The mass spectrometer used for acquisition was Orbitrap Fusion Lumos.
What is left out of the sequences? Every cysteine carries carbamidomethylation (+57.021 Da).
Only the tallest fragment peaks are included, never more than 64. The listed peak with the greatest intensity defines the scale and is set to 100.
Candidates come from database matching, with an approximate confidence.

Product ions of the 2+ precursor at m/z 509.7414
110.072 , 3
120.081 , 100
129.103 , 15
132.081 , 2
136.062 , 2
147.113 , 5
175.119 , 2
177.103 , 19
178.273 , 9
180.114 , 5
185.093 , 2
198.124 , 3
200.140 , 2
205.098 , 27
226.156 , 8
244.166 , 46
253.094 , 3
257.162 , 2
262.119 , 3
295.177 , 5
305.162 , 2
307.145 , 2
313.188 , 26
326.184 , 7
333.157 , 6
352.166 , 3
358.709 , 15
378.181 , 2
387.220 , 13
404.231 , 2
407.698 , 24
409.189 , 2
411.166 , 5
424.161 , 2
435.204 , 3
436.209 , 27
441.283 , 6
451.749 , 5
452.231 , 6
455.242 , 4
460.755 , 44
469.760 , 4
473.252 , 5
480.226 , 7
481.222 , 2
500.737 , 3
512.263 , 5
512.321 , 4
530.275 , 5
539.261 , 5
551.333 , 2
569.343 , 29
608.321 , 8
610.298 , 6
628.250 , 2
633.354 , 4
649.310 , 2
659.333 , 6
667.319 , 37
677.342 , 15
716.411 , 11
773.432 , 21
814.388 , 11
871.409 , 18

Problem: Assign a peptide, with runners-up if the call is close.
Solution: FGFGAKS[+79.9663]PK, probability 0.99

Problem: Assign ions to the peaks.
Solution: F immonium at 120.081, y1-H2O at 129.103, y1 at 147.113, a2 at 177.103, internal AK at 200.140, b2 at 205.098, y2-H2O at 226.156, y2 at 244.166, internal GAK at 257.162, internal GFG at 262.119, y3-H3PO4 at 313.188, internal GFGA at 333.157, b3 at 352.166, y7-H3PO4++ at 358.709, y8-H3PO4++ at 387.220, internal FGAK at 404.231, y7++ at 407.698, b4 at 409.189, y3 at 411.166, internal GAKS[+79.9663] at 424.161, y8++ at 436.209, y4-H3PO4 at 441.283, a5 at 452.231, precursor-H3PO4++ at 460.755, b5 at 480.226, b5 iso1 at 481.222, precursor-H2O++ at 500.737, y5-H3PO4 at 512.321, y4 at 539.261, y6-H3PO4 at 569.343, b6 at 608.321, y5 at 610.298, y6-H2O at 649.310, y6 at 667.319, b7-H3PO4 at 677.342, y7-H3PO4 at 716.411, y8-H3PO4 at 773.432, y7 at 814.388, y8 at 871.409

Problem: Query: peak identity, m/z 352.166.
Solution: m/z 352.166 is identified as b3, representing the first 3 residues (FGF), charge 1+.